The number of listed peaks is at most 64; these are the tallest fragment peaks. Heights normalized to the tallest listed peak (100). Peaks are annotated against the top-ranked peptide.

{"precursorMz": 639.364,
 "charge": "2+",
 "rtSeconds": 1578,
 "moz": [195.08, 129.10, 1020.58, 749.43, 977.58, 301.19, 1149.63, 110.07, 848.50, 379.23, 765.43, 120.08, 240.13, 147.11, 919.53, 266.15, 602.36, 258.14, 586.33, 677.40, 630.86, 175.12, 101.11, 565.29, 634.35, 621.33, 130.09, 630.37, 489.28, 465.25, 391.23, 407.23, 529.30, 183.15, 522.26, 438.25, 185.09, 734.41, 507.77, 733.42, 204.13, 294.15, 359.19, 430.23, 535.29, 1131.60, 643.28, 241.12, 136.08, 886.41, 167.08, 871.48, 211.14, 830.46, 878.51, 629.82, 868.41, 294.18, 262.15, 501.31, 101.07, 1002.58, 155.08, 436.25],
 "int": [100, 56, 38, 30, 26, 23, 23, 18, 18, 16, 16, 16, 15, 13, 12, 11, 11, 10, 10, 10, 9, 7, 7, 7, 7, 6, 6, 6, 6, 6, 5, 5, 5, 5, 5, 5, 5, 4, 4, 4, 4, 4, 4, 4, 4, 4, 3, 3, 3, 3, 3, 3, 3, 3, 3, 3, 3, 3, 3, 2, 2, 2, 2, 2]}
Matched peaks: 175.12 y(1), 262.15 y(2), 489.28 y(4), 602.36 y(5), 749.43 y(6), 848.50 y(7), 919.53 y(8), 1020.58 y(9), 1149.63 y(10), 258.14 b(2), 359.19 b(3), 430.23 b(4), 529.30 b(5), 1002.58 y(9)-H2O, 240.13 b(2)-H2O, 241.12 b(2)-NH3, 101.11 a(1), 501.31 a(5), 120.08 F immonium
Call: KETAVFINISR
Est. probability: 99%
Chemical formula: C57H96N16O17
Monoisotopic mass: 1276.7139 Da
Bonds covered: 9 of 10
Protein's organism: Homo sapiens
Precursor neutral mass: 1276.713 Da

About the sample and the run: Organism of origin: Homo sapiens. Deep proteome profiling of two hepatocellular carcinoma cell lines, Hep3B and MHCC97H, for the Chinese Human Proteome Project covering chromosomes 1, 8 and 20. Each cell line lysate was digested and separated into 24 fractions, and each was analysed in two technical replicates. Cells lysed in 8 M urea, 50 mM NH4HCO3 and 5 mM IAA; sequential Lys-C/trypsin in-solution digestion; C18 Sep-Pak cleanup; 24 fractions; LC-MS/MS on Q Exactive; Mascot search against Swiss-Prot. Conditions of this sample: run type: fraction series; strain: Hep3B; material: cells; health: hepatocellular carcinoma; method: Q Exactive, data-dependent LC-MS/MS; fraction: fraction 9. The spectra were recorded with HCD fragmentation.